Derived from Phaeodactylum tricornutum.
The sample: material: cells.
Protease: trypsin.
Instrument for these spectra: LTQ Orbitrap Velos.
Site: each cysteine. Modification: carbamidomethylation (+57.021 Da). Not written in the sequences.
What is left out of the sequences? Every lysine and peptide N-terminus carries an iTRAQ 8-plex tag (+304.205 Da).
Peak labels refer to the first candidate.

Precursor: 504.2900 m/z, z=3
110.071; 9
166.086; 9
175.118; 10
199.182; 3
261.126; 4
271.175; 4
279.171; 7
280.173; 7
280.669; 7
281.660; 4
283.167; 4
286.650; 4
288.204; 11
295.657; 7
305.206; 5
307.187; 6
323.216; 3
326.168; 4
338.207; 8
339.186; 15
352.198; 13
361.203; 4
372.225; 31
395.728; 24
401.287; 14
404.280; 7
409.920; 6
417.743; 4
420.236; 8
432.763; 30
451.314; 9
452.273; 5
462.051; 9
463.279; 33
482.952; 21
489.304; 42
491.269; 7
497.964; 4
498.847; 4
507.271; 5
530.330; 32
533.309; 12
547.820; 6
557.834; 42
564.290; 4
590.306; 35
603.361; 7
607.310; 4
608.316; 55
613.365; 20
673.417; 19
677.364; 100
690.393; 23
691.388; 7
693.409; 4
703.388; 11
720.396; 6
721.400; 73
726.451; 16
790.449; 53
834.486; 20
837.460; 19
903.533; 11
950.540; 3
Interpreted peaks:
m/z 175.12: y1
m/z 339.19: y5^2
m/z 395.73: y6^2
m/z 420.24: b1
m/z 533.31: b2
m/z 677.36: y5
m/z 703.39: b4-H2O
m/z 721.40: b4
m/z 790.45: y6
m/z 834.49: b5
Possible sequences: {"DLSTLQNLFR": "50%"}
Precursor neutral mass: 1509.848 Da